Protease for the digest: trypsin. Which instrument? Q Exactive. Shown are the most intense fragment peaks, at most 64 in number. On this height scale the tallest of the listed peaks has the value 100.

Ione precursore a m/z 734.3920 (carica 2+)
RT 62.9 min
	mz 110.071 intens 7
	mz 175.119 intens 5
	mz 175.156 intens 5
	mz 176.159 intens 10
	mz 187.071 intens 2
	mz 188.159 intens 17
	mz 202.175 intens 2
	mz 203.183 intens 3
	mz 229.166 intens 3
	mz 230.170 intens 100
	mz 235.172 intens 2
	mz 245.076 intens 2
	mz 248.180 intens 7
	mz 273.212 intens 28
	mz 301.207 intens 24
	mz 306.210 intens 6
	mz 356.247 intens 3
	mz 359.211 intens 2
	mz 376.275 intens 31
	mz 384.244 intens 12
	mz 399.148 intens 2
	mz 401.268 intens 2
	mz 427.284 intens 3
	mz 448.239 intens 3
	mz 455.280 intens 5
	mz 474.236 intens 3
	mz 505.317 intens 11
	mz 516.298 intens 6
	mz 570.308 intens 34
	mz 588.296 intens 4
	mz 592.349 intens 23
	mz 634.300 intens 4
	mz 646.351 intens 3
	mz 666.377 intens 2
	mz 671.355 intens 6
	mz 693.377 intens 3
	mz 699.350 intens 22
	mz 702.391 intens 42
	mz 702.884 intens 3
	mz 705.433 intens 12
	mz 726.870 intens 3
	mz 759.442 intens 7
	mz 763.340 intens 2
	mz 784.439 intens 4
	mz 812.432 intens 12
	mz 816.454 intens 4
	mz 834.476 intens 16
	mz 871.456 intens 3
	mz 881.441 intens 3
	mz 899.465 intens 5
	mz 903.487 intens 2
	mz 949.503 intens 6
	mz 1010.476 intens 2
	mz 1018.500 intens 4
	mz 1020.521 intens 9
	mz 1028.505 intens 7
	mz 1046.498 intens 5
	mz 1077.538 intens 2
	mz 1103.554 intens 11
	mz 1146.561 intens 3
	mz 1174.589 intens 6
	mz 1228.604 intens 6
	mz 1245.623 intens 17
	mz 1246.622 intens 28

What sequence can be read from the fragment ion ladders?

Since the precursor at m/z 734.3920 has charge 2+, its neutral mass is 1466.769 Da.

Stepping through the y ions from the C-terminus, beginning from water plus a proton (19.018):
y1 376.275: +357.257 = K(+229.16)
y2 505.317: +129.042 = E
y3 592.349: +87.032 = S
y4 705.433: +113.084 = L/I
y5 834.476: +129.043 = E
y6 949.503: +115.027 = D
MH+ - last y ion: 518.27 = an open gap

Take a proton (1.007) as the start and read the b series from the N-terminus:
b1 301.207: +300.200 = A with the terminal +229.16
b2 448.239: +147.032 = M(+15.99)
b 634.300: +186.061 = maybe W, or A + D, or E + G; order not shown
b 763.340: +129.040 = E

b 448.239 plus y 949.503 differs from the neutral mass plus two protons by 71.04 = A

Match: (tmt)-AM(ox)ADELSEK(tmt), calculated mass 1466.769 Da. These steps cannot tell L from I.

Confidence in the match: confident, 99%
Assignments:
230.17 → whole tag
273.21 → a1
301.21 → b1
376.28 → y1
384.24 → b2-64
448.24 → b2
455.28 → b3-64
505.32 → y2
570.31 → b4-64
592.35 → y3
634.30 → b4
699.35 → b5-64
702.39 → precursor-64^2+
705.43 → y4
763.34 → b5
812.43 → b6-64
834.48 → y5
899.47 → b7-64
949.50 → y6
1028.51 → b8-64